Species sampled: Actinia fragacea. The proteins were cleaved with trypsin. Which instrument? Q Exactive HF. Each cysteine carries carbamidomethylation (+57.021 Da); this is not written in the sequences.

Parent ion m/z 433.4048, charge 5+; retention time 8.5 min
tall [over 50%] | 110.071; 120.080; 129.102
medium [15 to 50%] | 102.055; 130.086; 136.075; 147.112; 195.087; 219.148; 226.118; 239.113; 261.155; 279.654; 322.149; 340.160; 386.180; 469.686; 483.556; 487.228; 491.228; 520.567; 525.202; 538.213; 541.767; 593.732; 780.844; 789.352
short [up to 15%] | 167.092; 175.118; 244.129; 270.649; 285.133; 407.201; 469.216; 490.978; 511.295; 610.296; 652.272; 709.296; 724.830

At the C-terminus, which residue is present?
K (lysine).

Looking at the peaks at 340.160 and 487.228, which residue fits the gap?
For a gap of 147.068, the match is phenylalanine (F), with residue mass 147.068.

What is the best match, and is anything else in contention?
TTHFVEGGDHGNREDHINK (0.98)

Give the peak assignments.
| m/z | ion |
|---|---|
| 102.055 | Imm-E |
| 110.071 | Imm-H |
| 120.080 | Imm-F |
| 129.102 | y1-H2O |
| 130.086 | y1-NH3 |
| 147.112 | y1 |
| 167.092 | int HG-CO |
| 195.087 | int HG |
| 239.113 | int TH |
| 244.129 | y2-NH3 |
| 261.155 | y2 |
| 285.133 | int HF |
| 322.149 | b3-H2O |
| 340.160 | b3 |
| 386.180 | int THF |
| 407.201 | y10 3+ |
| 469.216 | b4-H2O |
| 483.556 | y13 3+ |
| 487.228 | b4 |
| 511.295 | y4 |
| 541.767 | y9 2+ |
| 610.296 | y10 2+ |
| 724.830 | y13 2+ |
| 780.844 | y14-NH3 2+ |
| 789.352 | y14 2+ |

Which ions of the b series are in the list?
b3 and b4.

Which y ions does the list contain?
y1, y2, y4, y9, y10, y13 and y14.